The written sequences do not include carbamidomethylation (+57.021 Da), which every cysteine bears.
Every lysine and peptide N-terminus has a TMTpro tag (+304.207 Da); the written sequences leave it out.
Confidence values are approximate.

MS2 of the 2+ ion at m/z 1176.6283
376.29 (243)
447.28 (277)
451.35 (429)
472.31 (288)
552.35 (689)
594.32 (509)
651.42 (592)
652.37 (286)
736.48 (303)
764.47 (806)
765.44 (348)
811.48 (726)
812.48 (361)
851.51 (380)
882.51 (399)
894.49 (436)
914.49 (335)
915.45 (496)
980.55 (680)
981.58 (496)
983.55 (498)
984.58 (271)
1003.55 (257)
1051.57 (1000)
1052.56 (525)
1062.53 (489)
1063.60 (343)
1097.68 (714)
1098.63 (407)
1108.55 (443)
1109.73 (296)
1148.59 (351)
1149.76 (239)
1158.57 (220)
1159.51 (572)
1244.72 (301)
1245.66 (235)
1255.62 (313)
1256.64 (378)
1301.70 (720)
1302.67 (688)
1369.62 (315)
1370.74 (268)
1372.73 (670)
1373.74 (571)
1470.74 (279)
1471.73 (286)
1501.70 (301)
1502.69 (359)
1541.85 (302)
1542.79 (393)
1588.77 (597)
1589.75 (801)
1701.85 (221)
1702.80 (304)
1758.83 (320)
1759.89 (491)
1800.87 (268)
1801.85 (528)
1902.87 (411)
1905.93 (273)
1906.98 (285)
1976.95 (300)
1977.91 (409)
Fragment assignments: 451.35 -> y1 +K | 552.35 -> y2 +T | 811.48 -> y4 +CV | 882.51 -> y5 +A | 983.55 -> y6 +T | 1097.68 -> y7 +N | 1244.72 -> y8 +F | 1301.70 -> y9 +G | 1372.73 -> y10 +A | 1501.70 -> y11 +E | 1588.77 -> y12 +S | 1758.83 -> y14 +GL | 1905.93 -> y15 +F | 1976.95 -> y16 +A | 376.29 -> b1 +A | 447.28 -> b2 +A | 594.32 -> b3 +F | 764.47 -> b5 +GL | 851.51 -> b6 +S | 980.55 -> b7 +E | 1051.57 -> b8 +A | 1108.55 -> b9 +G | 1255.62 -> b10 +F | 1369.62 -> b11 +N | 1470.74 -> b12 +T | 1541.85 -> b13 +A | 1800.87 -> b15 +CV | 736.48 -> a5 | 651.42 -> y3 or b4 | 1701.85 -> y13 or b14 | 765.44 -> b5 isotope | 812.48 -> y4 isotope | 981.58 -> b7 isotope | 984.58 -> y6 isotope | 1052.56 -> b8 isotope | 1098.63 -> y7 isotope | 1109.73 -> b9 isotope | 1245.66 -> y8 isotope | 1302.67 -> y9 isotope | 1370.74 -> b11 isotope | 1373.74 -> y10 isotope | 1471.73 -> b12 isotope | 1906.98 -> y15 isotope | 1977.91 -> y16 isotope
Peptide: AAFGLSEAGFNTACVTK
Chance of being right: 99%
Mods: only the fixed ones
Monoisotopic mass: 2351.2441 Da
Mass error: -0.9 ppm
Intensity explained: 71%
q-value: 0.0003
Protein: Succinate dehydrogenase [ubiquinone] flavoprotein subunit, mitochondrial (SDHA, P31040)
Location: 76-92

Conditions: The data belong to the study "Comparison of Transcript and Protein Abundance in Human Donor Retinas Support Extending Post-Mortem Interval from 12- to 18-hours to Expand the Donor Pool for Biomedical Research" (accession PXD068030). The sample was taken from Homo sapiens. Digestion protease: trypsin. The instrument in this experiment was Orbitrap Eclipse; ions were fragmented by CID. Fragments were measured at unit resolution, so match them within 0.5 m/z.